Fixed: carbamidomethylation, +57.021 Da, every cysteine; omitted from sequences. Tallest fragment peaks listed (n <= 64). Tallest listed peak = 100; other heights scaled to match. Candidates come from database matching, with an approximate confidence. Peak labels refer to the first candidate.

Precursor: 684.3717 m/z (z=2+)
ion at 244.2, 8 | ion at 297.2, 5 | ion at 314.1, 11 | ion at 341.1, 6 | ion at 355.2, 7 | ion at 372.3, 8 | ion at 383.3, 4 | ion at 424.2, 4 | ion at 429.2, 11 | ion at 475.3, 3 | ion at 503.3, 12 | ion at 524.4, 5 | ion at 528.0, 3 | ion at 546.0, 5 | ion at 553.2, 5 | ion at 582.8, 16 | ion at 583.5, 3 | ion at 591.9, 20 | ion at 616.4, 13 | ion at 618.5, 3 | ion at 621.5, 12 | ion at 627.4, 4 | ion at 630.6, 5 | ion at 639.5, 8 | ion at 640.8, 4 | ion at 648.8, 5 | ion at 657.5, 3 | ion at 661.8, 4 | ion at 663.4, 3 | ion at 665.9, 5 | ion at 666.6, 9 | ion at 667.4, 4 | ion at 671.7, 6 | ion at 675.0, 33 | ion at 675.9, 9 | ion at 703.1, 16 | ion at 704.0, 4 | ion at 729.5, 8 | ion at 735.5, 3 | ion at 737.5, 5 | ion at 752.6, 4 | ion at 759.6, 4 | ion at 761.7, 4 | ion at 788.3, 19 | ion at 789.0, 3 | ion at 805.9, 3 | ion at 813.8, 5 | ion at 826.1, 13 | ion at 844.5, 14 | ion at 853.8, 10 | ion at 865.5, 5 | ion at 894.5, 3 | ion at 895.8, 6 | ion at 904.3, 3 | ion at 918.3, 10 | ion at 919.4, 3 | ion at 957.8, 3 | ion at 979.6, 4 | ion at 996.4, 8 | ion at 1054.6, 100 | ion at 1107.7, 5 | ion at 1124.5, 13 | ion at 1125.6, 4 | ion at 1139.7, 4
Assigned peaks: 244.2 [y(2) +PK] | 372.3 [y(3) +Q] | 503.3 [y(4) +M] | 616.4 [y(5) +L] | 729.5 [y(6) +L] | 844.5 [y(7) +D] | 1054.6 [y(9) +PI] | 591.9 [y(10)²⁺ +Q] | 314.1 [b(3) +ANQ] | 524.4 [b(5) +PI] | 865.5 [b(8) +DLL] | 996.4 [b(9) +M] | 1124.5 [b(10) +Q] | 355.2 [y(3)-NH3] | 582.8 [y(10)-H2O²⁺] | 297.2 [b(3)-NH3] | 621.5 [b(6)-H2O] | 1107.7 [b(10)-NH3] | 383.3 [a(4)] | 675.0 [precursor-H2O²⁺] | 1125.6 [b(10) M+1]
First choice: ANQPIDLLMQPK
ID confidence: 99%
Other contenders: n/a
Modifications: none
Elemental formula: C60H102N16O18S
Theoretical neutral mass: 1366.7279 Da
Mass error: +0.7 ppm
Cleavages seen: 8 of 11
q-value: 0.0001
From protein: Octanoyl-[GcvH]:protein N-octanoyltransferase (lipL, P39648)
Location: 2-13
Organism: Bacillus subtilis
Order not fixed by the main ion series: A1-N2, P4-I5, P11-K12

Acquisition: Taxon: Bacillus subtilis subsp. subtilis str. 168. Experimental condition: strain: 168 trp+; material: cells; extract: trypsin digest; method: LTQ Orbitrap Elite, CID. Proteins were digested with trypsin. Fragmentation | CID. Low-resolution MS/MS; allow 0.5 m/z on fragment masses.